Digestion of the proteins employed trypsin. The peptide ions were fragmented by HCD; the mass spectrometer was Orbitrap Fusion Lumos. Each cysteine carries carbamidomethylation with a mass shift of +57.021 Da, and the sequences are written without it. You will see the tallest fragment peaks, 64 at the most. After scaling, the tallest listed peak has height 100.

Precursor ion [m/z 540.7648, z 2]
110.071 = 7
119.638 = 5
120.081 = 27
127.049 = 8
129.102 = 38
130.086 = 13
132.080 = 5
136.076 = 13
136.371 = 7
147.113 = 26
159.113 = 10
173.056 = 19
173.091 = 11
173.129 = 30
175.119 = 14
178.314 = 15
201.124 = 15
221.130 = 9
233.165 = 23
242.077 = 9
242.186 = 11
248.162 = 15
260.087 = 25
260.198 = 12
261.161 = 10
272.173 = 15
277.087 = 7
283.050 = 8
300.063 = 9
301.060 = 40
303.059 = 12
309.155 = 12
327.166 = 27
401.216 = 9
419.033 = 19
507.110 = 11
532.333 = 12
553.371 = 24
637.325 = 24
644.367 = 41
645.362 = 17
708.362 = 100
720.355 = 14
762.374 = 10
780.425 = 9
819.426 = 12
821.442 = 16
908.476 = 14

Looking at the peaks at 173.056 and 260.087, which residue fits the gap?
With a residue mass of 87.032, serine (S) matches the gap of 87.031.

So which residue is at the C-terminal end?
K (lysine).

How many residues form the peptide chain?
It has 10 residues.

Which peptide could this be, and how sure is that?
{"GDSIAM(ox)EITK": "confident, 99%"}

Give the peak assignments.
129.102	y1-H2O
130.086	y1-NH3
147.113	y1
173.056	b2
242.077	b3-H2O
248.162	y2
260.087	b3
637.325	y5
708.362	y6
821.442	y7
908.476	y8

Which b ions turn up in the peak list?
b2 and b3.

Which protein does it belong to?
Probable methyltransferase PMT14 (At4g18030, Q94EJ6), residues 43 to 52.

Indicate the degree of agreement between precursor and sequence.
The m/z should be 540.7657 in theory, so the error is -1.7 ppm.

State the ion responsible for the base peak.
The ion y6 accounts for m/z 708.362: the last 6 residues (AMEITK), charge 1+.